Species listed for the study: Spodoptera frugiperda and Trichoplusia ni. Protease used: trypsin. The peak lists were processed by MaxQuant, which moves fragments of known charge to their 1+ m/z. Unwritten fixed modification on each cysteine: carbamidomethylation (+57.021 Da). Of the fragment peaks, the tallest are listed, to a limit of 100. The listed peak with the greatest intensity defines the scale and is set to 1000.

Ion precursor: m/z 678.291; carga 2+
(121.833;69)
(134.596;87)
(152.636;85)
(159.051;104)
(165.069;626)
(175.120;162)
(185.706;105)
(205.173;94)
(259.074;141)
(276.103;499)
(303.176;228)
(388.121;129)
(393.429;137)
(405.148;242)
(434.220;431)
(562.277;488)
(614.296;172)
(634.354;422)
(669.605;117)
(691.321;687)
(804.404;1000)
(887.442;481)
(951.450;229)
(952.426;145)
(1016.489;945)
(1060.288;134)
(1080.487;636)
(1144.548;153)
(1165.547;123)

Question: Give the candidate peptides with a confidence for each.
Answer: M(+15.99)QEM(+15.99)LEQMQR - 99%

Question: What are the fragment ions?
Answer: y1 +R (175.12), y2 +Q (303.18), y3 +M (434.22), y4 +Q (562.28), y5 +E (691.32), y6 +L (804.40), y7 +M(+15.99) (951.45), y8 +E (1080.49), b2 +M(+15.99)Q (276.10), b3 +E (405.15), y7-CH4SO (887.44), y8-CH4SO (1016.49), y9-CH4SO (1144.55), b2-NH3 (259.07), b3-NH3 (388.12)